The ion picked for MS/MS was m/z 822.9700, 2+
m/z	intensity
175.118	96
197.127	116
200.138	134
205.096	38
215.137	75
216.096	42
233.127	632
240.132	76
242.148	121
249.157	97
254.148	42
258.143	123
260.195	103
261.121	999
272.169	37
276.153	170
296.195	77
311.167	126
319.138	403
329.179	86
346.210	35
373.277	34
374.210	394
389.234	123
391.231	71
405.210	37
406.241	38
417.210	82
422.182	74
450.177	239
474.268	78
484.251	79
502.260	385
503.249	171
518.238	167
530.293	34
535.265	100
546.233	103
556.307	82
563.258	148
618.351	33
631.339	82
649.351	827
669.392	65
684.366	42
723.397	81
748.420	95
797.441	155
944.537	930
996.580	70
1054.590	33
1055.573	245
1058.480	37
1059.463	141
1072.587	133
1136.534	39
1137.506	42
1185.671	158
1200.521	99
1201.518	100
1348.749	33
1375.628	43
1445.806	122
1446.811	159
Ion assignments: 276.153 y(2) +EK | 389.234 y(3) +I | 649.351 y(5) +PY | 748.420 y(6) +V | 944.537 y(8) +PV | 1072.587 y(9) +Q | 1185.671 y(10) +I | 1348.749 y(11) +Y | 1445.806 y(12) +P | 723.397 y(12) 2+ | 200.138 b(2) +AK | 996.580 b(9) | 258.143 y(2)-H2O | 535.265 y(4)-NH3 | 631.339 y(5)-H2O | 1054.590 y(9)-H2O | 1055.573 y(9)-NH3 | 556.307 b(5)-NH3 | 684.366 b(6)-NH3 | 296.195 int(PVV) | 405.210 int(YIQ) | 502.260 int(PYIQ) | 503.249 int(PYIE) | 669.392 int(PVVPYI) | 1446.811 y(12) iso1
Leading candidate: AKPYIQPVVPYIEK
Certainty: 99%
Mods: none; Formula: C80H125N17O20; Calculated monoisotopic mass: 1643.9287 Da; Precursor mass error: -2.0 ppm; Share of listed intensity explained: 46%; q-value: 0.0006; Neutral mass: 1643.925 Da; Stretches of unproven order: A1-K2, P7-V8, P10-Y11, E13-K14

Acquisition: Protein cleavage by trypsin. Acquired on Q Exactive.